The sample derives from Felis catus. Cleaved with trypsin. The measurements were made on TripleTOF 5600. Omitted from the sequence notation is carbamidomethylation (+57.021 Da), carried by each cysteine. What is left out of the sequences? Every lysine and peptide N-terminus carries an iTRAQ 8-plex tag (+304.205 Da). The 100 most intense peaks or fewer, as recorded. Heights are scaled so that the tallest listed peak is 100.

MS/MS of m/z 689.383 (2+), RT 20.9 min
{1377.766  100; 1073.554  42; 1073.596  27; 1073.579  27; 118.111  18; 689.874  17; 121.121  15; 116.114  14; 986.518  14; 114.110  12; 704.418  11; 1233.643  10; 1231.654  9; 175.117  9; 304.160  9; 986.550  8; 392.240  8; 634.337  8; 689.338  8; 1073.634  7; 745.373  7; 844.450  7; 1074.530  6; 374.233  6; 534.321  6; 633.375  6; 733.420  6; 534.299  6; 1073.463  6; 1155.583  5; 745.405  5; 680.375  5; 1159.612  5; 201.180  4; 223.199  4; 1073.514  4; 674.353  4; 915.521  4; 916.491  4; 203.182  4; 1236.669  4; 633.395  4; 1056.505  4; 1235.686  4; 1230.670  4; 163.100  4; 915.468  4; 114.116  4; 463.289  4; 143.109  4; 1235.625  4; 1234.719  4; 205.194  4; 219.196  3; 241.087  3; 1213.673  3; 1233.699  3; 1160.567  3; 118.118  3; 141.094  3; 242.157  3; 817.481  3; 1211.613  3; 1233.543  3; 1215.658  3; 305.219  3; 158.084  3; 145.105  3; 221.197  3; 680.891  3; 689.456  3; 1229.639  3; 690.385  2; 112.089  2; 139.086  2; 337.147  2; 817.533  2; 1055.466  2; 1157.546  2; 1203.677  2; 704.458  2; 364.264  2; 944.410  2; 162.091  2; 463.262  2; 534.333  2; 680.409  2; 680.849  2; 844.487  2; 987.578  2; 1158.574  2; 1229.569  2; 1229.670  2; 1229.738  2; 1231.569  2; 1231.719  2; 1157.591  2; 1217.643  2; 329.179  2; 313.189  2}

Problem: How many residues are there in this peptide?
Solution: It has 10 residues.

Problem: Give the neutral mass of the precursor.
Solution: It is 1376.751 Da, since (m/z − 1.00728) × 2 gives that value.

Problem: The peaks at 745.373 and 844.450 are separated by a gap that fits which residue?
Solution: The distance between the peaks is 99.077, which fits the residue mass of valine (V), 99.068.

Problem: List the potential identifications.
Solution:
#1 SAAVALQEER (very strong, 99%)

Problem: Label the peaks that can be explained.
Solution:
- tag reporter, 114.110
- tag reporter, 114.116
- tag reporter, 116.114
- tag reporter, 118.111
- tag reporter, 118.118
- tag reporter, 121.121
- y1, 175.117
- y2, 304.160
- b1, 392.240
- b2, 463.289
- b3, 534.321
- b4, 633.395
- y5, 674.353
- precursor-H2O^2, 680.375
- b5, 704.418
- y6, 745.373
- y7, 844.450
- y9, 986.518
- precursor, 1377.766

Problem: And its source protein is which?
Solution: Acyl-CoA dehydrogenase family member 8 (ACAD8, A0ABI7XAX1), residues 335 to 344.